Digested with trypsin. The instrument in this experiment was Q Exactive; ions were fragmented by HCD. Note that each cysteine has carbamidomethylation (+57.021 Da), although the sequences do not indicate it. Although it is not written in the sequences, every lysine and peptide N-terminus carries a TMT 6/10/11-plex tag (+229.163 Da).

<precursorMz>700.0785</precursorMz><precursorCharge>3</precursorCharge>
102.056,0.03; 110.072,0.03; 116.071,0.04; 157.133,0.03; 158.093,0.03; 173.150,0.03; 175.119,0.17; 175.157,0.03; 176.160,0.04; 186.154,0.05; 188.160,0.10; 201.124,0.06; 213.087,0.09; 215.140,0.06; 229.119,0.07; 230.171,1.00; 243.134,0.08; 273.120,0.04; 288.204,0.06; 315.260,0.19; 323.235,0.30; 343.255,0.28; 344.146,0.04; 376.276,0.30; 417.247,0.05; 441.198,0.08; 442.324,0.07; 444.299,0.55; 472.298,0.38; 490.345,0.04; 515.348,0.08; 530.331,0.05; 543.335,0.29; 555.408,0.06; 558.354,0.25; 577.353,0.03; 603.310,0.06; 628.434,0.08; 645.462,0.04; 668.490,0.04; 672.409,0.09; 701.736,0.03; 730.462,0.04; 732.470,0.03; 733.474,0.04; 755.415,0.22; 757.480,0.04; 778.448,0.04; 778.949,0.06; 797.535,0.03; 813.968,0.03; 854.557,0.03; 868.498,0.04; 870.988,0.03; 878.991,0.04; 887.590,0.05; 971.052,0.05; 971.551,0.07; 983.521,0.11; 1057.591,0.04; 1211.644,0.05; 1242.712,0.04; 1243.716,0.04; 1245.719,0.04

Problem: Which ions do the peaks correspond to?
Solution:
- 376.28: y1 +K
- 645.46: y3 +LR
- 323.24: y3 2+
- 887.59: y5 +LE
- 444.30: y5 2+
- 558.35: y7 2+ +LD
- 672.41: y9 2+ +ID
- 778.45: y11 2+ +PD
- 813.97: y12 2+ +A
- 343.26: b1 +L
- 472.30: b2 +E
- 543.34: b3 +A
- 755.42: b5 +PD
- 868.50: b6 +I
- 983.52: b7 +D
- 1211.64: b9 +LD
- 628.43: y3-NH3
- 757.48: y4-NH3
- 315.26: a1
- 201.12: int. DI-CO
- 213.09: int. PD
- 215.14: int. LE-CO
- 229.12: int. DI
- 243.13: int. LE
- 344.15: int. DID
- 441.20: int. PDID
- 102.06: immonium E
- 230.17: tag ion
- 778.95: y11 2+ iso1

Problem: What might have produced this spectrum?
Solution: LEAPDIDLDLELRK
Confidence: secure, 99%